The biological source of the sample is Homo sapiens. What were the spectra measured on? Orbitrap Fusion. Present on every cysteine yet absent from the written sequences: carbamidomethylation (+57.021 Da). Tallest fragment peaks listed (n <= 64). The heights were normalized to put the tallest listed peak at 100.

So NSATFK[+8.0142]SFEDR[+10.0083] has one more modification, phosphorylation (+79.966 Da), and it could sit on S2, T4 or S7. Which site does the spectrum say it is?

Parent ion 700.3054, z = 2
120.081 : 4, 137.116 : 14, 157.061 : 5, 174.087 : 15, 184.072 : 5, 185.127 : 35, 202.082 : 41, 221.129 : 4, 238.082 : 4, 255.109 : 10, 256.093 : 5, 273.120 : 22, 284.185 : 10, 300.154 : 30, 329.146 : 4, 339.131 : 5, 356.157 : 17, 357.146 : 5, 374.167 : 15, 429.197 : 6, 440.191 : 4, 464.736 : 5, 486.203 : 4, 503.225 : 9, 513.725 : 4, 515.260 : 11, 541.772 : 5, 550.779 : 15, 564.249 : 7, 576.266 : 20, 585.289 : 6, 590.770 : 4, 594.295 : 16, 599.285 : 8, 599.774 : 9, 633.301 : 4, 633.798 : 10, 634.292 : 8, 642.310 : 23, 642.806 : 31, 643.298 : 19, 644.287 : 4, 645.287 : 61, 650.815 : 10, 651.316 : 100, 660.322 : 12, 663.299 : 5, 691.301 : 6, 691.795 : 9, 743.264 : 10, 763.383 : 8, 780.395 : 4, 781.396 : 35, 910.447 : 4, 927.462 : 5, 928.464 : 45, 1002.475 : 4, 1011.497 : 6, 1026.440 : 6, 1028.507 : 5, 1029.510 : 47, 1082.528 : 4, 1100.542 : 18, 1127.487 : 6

Placement on S7 fits b4 at 374.167, y5 at 743.264 and y7 at 1026.440; placement on T4 does not. The fragment evidence, b2 at 202.082, b3 at 273.120 and b4 at 374.167, agrees with S7 but not with S2. It is on S7, making the peptide NSATFK[+8.0142]S[+79.9663]FEDR[+10.0083].

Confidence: 99%
Peak assignments: 120.081: imm F; 174.087: a2; 184.072: b2-H2O; 185.127: y1; 202.082: b2; 255.109: b3-H2O; 256.093: b3-NH3; 273.120: b3; 284.185: int. FK[+8.0142]; 300.154: y2; 356.157: b4-H2O; 374.167: b4; 429.197: y3; 440.191: y6++; 464.736: y7-H3PO4++; 503.225: b5-H2O; 513.725: y7++; 515.260: y8-H3PO4++; 550.779: y9-H3PO4++; 564.249: y8++; 576.266: y4; 594.295: y10-H3PO4++; 645.287: y5-H3PO4; 651.316: precursor-H3PO4++; 691.301: precursor-H2O++; 691.795: precursor-NH3++; 743.264: y5; 781.396: y6-H3PO4; 928.464: y7-H3PO4; 1002.475: b9-H3PO4; 1026.440: y7; 1029.510: y8-H3PO4; 1100.542: y9-H3PO4; 1127.487: y8